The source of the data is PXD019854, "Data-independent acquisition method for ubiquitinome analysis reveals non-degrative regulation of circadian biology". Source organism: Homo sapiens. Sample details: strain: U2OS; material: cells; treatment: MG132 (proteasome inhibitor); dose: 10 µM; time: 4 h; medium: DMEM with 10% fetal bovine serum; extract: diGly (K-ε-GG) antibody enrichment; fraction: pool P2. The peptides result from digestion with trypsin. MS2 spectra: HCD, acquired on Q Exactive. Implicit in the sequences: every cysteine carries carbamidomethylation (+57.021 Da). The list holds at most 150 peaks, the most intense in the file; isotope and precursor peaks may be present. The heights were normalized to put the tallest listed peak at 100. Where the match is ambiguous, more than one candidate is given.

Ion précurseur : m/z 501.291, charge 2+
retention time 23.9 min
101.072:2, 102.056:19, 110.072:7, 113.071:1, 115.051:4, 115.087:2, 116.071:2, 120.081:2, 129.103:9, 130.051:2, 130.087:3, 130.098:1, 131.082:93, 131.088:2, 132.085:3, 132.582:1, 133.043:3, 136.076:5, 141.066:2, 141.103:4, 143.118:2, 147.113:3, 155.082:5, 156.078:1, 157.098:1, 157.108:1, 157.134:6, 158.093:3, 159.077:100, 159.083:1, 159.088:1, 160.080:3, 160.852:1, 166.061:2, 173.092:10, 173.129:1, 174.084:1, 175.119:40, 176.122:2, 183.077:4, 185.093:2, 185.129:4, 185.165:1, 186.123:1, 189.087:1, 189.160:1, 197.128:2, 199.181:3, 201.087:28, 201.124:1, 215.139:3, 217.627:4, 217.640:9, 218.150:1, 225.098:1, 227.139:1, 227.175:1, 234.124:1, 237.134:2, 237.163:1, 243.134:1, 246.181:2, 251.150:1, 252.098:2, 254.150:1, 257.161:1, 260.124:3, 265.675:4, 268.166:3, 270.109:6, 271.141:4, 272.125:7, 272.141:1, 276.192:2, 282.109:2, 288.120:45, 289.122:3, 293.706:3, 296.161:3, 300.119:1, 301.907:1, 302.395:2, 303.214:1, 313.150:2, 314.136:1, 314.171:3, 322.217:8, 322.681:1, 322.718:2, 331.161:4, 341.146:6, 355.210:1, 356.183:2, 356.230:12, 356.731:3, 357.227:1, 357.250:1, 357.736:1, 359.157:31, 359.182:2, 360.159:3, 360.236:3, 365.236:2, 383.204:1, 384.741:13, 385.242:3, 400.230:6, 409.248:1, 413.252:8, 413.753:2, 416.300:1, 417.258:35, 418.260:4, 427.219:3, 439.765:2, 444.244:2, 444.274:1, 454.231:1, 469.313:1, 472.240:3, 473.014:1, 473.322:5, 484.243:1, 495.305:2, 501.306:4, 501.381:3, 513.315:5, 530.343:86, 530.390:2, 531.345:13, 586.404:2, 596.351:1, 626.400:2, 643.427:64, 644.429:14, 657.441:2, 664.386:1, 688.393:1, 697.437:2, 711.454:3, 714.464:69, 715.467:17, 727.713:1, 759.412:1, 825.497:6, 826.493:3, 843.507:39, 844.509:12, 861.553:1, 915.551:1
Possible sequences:
#1 SAEAILK[+114.0429]R	confident, 99%
PTMs: a diglycine remnant of ubiquitin on K7 | Molecular formula: C42H76N14O14 | Matched intensity: 80% | Cleavages seen: 6 of 7 | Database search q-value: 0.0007 | Species: Homo sapiens | Residues the ladder does not order: S1-A2
Ions assigned:
mz,ion
102.06,Imm-E
131.08,a2
132.09,a2 isotope
141.07,b2-H2O
157.11,y1-H2O
157.13,int. AI-CO
158.09,y1-NH3
159.08,b2
160.08,b2 isotope
173.09,int. AE-CO
175.12,y1
176.12,y1 isotope
183.08,int. AE-H2O
185.13,int. AI
199.18,int. IL-CO
201.09,int. AE
227.18,int. IL
260.12,a3
270.11,b3-H2O
272.13,int. AEA
288.12,b3
289.12,b3 isotope
296.16,int. EAI-H2O
314.17,int. EAI
322.22,y4^2
322.72,y4^2 isotope
331.16,a4
341.15,b4-H2O
356.23,int. LK[+114.0429]
359.16,b4
360.16,b4 isotope
400.23,y2-NH3
413.25,y6-H2O^2
413.75,y6-H2O^2 isotope
417.26,y2
418.26,y2 isotope
444.24,a5
454.23,b5-H2O
469.31,int. ILK[+114.0429]
472.24,b5
513.32,y3-NH3
530.34,y3
531.35,y3 isotope
626.40,y4-NH3
643.43,y4
644.43,y4 isotope
697.44,y5-NH3
714.46,y5
715.47,y5 isotope
825.50,y6-H2O
826.49,y6-H2O isotope
843.51,y6
844.51,y6 isotope